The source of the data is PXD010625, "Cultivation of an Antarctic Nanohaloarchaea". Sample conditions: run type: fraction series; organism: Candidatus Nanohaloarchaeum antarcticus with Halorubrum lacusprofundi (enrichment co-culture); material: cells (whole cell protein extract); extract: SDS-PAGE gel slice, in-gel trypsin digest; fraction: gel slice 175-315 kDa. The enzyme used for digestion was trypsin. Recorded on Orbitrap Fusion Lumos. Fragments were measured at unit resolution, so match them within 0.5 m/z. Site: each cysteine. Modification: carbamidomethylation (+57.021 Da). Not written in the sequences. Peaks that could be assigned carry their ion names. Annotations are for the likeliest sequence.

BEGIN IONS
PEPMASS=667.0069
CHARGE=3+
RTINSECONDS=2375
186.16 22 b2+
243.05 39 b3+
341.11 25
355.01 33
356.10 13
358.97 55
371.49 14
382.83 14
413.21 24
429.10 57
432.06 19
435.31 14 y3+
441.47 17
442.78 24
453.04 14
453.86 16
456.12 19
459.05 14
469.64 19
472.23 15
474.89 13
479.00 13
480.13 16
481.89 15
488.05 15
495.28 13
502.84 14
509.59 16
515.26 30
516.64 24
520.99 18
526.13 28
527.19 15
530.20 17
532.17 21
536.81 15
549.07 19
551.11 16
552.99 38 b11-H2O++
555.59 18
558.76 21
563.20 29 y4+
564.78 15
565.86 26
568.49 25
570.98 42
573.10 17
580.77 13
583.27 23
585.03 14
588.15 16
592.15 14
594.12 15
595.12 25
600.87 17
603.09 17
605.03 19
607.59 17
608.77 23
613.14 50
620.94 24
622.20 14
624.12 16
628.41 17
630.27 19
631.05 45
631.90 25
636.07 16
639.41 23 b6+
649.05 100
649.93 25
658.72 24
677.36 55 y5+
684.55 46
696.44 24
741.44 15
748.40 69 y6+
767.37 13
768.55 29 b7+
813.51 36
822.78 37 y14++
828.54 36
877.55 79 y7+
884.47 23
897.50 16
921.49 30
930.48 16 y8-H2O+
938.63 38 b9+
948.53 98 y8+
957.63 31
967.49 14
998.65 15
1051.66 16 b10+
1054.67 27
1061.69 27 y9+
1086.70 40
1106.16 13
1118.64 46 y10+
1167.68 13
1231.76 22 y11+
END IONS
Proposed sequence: NAGLPWELGLAEANQM[Oxidation]LR (99%)
Modified residues: oxidation on M16 | Formula: C87H139N25O27S | Calculated monoisotopic mass: 1997.9993 Da | Intensity explained: 27% | Observed mass: 1997.999 Da | Order taken from the database: N1-A2, P5-W6, M16-R18